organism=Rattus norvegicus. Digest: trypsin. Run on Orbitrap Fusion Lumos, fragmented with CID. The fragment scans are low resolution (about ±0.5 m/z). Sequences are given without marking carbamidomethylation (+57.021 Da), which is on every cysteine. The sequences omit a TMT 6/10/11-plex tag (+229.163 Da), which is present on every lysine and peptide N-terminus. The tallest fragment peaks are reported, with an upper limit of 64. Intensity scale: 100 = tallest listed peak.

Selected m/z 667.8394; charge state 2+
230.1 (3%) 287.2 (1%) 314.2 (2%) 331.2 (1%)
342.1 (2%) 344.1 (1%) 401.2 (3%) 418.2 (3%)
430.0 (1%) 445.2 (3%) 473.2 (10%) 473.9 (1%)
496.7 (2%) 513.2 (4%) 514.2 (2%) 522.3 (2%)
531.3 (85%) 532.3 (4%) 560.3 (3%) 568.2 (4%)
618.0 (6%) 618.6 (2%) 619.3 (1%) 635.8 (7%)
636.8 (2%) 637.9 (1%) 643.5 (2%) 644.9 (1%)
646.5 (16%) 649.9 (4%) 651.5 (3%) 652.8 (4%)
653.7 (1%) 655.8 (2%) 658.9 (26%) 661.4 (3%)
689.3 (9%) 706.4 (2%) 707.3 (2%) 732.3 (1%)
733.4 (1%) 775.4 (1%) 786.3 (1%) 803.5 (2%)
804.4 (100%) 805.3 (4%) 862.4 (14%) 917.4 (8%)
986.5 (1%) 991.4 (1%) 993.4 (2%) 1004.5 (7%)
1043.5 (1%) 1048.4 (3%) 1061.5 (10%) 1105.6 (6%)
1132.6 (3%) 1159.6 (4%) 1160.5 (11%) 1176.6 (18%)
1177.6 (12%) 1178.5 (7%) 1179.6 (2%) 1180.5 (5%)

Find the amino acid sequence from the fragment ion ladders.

The precursor ion (m/z 667.8394, charge 2+) has a neutral mass of 1333.664 Da.

y ions in order from the C-terminus, measured from water plus a proton (19.018):
y(n) 331.2: +312.2 = a gap consistent with R + R
y(n) 418.2: +87.0 = S
y(n) 531.3: +113.1 = L/I
y(n) 646.5: +115.2 = D
y(n) 862.4: +215.9 = a gap (could be D + T, or E + S, in either order)
y(n) 1048.4: +186.0 = a gap (could be W, or A + D, or E + G, or S + V, in either order)
Remainder from the last y ion to MH+: 286.3 = G with the terminal +229.16

Start at 1.007 (a proton) and follow the b series from the N-terminus:
b(n) 473.2: +472.2 = a gap (could be D + Q, or E + N, or G + W, or R + S, after taking off the terminal +229.16, in either order)
b(n) 560.3: +87.1 = S
b(n) 689.3: +129.0 = E
b(n) 804.4: +115.1 = D
b(n) 917.4: +113.0 = L/I
b(n) 1004.5: +87.1 = S
b(n) 1061.5: +57.0 = G
b(n) 1160.5: +99.0 = V
Step from the final b ion to the whole peptide (MH+ - H2O): 156.2 = R

Together the steps give G[186.0 Da]SEDLSGVR, with each open stretch written as its mass. Each L may be isoleucine.

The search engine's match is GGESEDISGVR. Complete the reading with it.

Gap 186.0 -> GE (186.064)
Its calculated mass is 1333.668 Da, and the precursor gives 1333.664.

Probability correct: 99%
Fragment matches: y_3 = 331.2, y_4-NH3 = 401.2, y_4 = 418.2, a_3 = 445.2, b_3 = 473.2, y_5-H2O = 513.2, y_5 = 531.3, b_4 = 560.3, y_6 = 646.5, parent-H2O++ = 658.9, b_5 = 689.3, b_6 = 804.4, b_6 M+1 = 805.3, y_8 = 862.4, b_7 = 917.4, b_8 = 1004.5, y_10 = 1048.4, b_9 = 1061.5, a_10 = 1132.6, b_10 = 1160.5